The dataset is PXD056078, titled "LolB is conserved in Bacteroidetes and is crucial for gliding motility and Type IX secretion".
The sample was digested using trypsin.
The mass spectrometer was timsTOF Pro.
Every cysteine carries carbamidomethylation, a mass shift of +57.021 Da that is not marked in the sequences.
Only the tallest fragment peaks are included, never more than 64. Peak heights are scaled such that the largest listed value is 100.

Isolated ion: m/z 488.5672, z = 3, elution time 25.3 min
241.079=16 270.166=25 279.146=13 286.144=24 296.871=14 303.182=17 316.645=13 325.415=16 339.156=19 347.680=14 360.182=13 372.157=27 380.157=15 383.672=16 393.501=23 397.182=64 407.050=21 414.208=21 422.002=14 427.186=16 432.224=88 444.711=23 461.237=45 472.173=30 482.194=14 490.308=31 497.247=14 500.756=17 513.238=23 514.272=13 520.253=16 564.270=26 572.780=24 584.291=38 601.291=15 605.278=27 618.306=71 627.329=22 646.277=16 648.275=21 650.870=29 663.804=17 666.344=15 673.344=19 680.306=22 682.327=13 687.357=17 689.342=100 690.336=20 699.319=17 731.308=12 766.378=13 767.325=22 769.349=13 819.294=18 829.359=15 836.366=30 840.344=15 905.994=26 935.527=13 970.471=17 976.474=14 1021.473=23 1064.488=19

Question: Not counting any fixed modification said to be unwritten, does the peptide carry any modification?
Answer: Yes, the peptide is modified: oxidation on M6.

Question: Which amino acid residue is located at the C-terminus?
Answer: That is arginine (R).

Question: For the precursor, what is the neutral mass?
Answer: It comes to 1462.680 Da, via (m/z − 1.00728) × 3.

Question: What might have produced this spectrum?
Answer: QKWANM[Oxidation]AWEQR (0.99)

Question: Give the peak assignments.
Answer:
y2+	303.182
y3-H2O+	414.208
y3+	432.224
b4-NH3+	497.247
b4+	514.272
y4+	618.306
y5+	689.342
b7-NH3+	829.359
y6+	836.366
y8+	1021.473

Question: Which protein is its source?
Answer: L-glutamate gamma-semialdehyde dehydrogenase (SAMN05444388_101152, A0A1M5FX64), residues 93 to 103.

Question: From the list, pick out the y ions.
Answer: y2, y3, y4, y5, y6 and y8.

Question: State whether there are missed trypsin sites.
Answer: 1 altogether: after K2.